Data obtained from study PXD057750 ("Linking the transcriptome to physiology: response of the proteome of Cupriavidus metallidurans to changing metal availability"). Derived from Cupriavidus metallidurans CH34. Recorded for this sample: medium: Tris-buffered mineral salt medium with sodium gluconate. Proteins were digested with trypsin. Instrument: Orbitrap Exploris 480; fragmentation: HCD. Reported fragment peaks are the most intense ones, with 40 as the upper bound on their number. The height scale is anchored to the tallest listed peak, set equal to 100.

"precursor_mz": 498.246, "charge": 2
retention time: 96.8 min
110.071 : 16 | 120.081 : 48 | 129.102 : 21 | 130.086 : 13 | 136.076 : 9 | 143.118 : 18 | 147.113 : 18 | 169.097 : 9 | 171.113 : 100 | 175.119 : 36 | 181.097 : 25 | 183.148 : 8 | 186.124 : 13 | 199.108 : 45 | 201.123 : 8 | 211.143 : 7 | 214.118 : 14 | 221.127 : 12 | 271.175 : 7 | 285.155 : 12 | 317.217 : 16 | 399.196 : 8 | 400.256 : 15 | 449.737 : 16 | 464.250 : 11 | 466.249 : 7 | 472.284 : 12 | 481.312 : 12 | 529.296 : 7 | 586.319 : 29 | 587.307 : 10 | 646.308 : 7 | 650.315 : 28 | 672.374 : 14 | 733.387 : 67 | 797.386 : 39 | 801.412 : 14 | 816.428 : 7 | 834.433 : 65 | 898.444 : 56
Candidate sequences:
* PTFGEM[Oxidation]GLK	99%
PTMs: oxidation on M6; Calculated mass: 994.4794 Da; Share of listed intensity explained: 64%; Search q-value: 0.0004; Source protein: Extra-cytoplasmic Solute Receptor protein (bug, Q1LR19); Protein positions: 238-246; Peptide ends: one end was not made by the enzyme
Assigned peaks: 120.081 [F immonium]; 129.102 [y1-H2O]; 130.086 [y1-NH3]; 147.113 [y1]; 171.113 [a2]; 181.097 [b2-H2O]; 199.108 [b2]; 317.217 [y3]; 399.196 [y7++]; 400.256 [y4-CH4SO]; 464.250 [y4]; 466.249 [precursor-CH4SO++]; 529.296 [y5-CH4SO]; 586.319 [y6-CH4SO]; 650.315 [y6]; 733.387 [y7-CH4SO]; 797.386 [y7]; 834.433 [y8-CH4SO]